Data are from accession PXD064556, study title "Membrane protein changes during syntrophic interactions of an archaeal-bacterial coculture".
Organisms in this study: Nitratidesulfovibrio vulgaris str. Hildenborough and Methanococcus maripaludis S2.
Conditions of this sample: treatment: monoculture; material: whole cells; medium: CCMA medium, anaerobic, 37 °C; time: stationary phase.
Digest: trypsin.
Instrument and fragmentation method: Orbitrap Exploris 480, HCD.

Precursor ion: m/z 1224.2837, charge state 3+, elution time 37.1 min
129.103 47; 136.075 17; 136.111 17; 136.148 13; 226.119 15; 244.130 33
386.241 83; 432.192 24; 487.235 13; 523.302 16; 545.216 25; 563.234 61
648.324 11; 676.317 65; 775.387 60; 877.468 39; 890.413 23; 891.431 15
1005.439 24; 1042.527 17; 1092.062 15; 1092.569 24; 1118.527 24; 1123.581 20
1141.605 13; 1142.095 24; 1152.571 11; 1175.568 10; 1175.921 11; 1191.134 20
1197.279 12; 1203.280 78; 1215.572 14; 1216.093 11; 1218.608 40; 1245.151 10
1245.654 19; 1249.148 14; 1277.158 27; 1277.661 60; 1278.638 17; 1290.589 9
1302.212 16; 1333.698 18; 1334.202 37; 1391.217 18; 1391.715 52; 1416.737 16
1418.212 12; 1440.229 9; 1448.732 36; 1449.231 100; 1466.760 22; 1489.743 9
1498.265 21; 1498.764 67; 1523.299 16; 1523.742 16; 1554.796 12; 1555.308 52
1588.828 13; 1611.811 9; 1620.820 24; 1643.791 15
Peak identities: y4 at 386.241, y5 at 523.302, y16^2+ at 877.468, y19^2+ at 1042.527, y20^2+ at 1092.062, y21^2+ at 1141.605, y22^2+ at 1191.134, y24^2+ at 1277.158, y25^2+ at 1333.698, y26^2+ at 1391.217, y27^2+ at 1448.732, y28^2+ at 1498.265, y29^2+ at 1554.796, b4 at 432.192, b5 at 563.234, b6 at 676.317, b7 at 775.387, b8 at 890.413, b9 at 1005.439, b10 at 1118.527, b12 at 1290.589, y1-H2O at 129.103, y24-CH4SO^2+ at 1245.151, y27-CH4SO^2+ at 1416.737, y27-NH3^2+ at 1440.229, y28-NH3^2+ at 1489.743, y30-NH3^2+ at 1611.811, a6 at 648.324, precursor-NH3^3+ at 1218.608, internal-DK at 244.130, y20^2+ M+1 at 1092.569, y24-CH4SO^2+ M+1 at 1245.654, y24^2+ M+1 at 1277.661, y25^2+ M+1 at 1334.202, y26^2+ M+1 at 1391.715, y27^2+ M+1 at 1449.231, y28^2+ M+1 at 1498.764
Assignment: GMDKMLVDDLGDVVVTNDGVTILREM[Oxidation]SVEHPAAK (strong)
PTMs: oxidation on M26; Molecular formula: C155H260N42O54S3; Calculated monoisotopic mass: 3669.8052 Da; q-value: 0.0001; Measured neutral mass: 3669.829 Da; Order not shown by the fragments: G1-K4, G11-D12, T16-D18, G19-E29, P31-K34